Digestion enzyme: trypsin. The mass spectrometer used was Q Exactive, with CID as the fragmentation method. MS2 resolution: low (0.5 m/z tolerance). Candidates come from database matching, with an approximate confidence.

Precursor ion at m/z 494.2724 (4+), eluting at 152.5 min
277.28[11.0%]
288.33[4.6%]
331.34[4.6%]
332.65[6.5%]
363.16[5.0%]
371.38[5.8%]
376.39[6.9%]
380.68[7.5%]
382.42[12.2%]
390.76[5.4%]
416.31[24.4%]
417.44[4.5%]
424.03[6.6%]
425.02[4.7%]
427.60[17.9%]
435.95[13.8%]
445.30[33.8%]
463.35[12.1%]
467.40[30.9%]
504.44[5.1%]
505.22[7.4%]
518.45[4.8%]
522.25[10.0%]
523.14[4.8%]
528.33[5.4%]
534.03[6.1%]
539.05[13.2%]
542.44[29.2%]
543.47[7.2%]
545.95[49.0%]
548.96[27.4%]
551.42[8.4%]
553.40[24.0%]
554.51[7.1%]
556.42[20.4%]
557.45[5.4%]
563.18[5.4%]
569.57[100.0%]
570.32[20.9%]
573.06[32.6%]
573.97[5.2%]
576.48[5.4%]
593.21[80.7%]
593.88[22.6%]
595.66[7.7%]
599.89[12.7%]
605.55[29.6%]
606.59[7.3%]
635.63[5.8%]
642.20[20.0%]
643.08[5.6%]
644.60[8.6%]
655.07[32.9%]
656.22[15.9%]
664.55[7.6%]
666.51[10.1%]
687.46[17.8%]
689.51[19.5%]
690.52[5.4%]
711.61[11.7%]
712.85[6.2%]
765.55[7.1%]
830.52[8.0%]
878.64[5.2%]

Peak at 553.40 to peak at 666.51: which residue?
Gap 113.11: leucine or isoleucine (L/I), residue mass 113.08.

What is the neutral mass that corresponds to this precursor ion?
In daltons, 1973.060, from (m/z − 1.00728) × 4.

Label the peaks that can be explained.
y(4)++ 277.28; y(2) 288.33; b(1) 331.34; y(9)+++ 382.42; y(3) 416.31; y(3) 13C 417.44; b(3)-H2O 467.40; y(8)++ 504.44; b(8)++ or y(14)+++ 548.96; y(4) 553.40; y(4) 13C 554.51; b(4) 556.42; b(4) 13C 557.45; y(9)++ 573.06; b(9)++ 605.55; y(10)++ 644.60; b(10)++ 655.07; y(5) 666.51; b(5) 687.46; b(11)++ 711.61; y(6) 765.55; b(6) 830.52; y(7) 878.64

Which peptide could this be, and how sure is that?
{"[+229.1629]-TPGAME[+14.0157]HELVLHQLR": "85%"}

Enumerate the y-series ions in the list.
y2, y3, y4, y5, y6, y7, y8, y9 and y10.

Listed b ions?
b1, b4, b5, b6, b9, b10 and b11.

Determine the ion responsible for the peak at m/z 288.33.
m/z 288.33, ion y(2), the last 2 residues (LR), charge 1+.

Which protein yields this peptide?
Myosin-2 (Myh2, G3UW82), residues 687 to 701; number of other genes with the same peptide: 3.